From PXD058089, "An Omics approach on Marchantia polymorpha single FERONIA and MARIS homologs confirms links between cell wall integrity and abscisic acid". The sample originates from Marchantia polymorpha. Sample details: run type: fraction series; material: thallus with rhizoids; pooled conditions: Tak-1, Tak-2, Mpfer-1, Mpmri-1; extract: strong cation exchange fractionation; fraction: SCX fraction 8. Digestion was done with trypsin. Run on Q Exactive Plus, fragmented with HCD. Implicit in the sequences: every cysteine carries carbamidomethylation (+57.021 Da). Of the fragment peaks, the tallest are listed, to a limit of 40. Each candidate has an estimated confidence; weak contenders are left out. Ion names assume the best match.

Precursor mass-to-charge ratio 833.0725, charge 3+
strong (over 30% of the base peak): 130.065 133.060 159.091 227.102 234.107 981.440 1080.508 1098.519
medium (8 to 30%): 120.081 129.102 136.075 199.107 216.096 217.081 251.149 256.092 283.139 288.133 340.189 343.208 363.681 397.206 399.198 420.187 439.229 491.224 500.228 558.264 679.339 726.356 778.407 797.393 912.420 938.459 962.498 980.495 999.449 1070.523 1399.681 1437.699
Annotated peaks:
133.060  y1 +N
234.107  y2 +T
420.187  y3 +W
1399.681  y13
251.149  b2 +IH
558.264  b5 +SYG
726.356  b7 +PA
363.681  b7++
797.393  b8 +A
399.198  b8++
912.420  b9 +D
999.449  b10 +S
500.228  b10++
1098.519  b11 +V
1437.699  b14 +PEL
938.459  b19++
216.096  y2-H2O
217.081  y2-NH3
981.440  b10-H2O
491.224  b10-H2O++
1080.508  b11-H2O
1070.523  a11
199.107  internal-PE-CO
227.102  internal-PE
283.139  internal-PAN
288.133  internal-TW
397.206  internal-PELG
136.075  imm. Y
159.091  imm. W
Possible peptides:
* IHSYGPAADSVPELGPANVTTWTN (prob. 99%)
Theoretical neutral mass: 2496.1921 Da | Precursor error: +1.4 ppm | Matched intensity: 80% | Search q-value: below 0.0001 | Protein match: GIY-YIG domain-containing protein (AXG93_4295s1590, A0A176WC33) | Taxon: Marchantia polymorpha | Measured neutral mass: 2496.196 Da | Residues the ladder does not order: I1-H2, S3-G5, P6-A7, P12-L14, G15-V19